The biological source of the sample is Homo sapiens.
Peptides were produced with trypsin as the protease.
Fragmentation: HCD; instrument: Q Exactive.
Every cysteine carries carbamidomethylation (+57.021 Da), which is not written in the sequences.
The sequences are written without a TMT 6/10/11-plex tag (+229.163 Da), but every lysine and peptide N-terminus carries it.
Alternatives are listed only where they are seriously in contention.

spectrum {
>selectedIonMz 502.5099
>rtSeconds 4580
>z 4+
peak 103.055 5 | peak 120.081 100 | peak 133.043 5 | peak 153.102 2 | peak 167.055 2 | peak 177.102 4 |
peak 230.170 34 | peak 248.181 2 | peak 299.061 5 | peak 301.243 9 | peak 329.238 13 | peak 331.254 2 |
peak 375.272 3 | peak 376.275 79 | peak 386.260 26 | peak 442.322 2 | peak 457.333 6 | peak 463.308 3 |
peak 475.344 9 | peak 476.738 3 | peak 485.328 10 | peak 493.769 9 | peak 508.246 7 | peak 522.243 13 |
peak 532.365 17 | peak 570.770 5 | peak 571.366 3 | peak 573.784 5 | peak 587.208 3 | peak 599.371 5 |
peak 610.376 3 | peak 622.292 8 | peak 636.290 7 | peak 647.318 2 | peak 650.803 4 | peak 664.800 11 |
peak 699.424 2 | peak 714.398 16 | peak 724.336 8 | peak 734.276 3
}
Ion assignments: -
Sequence: not identified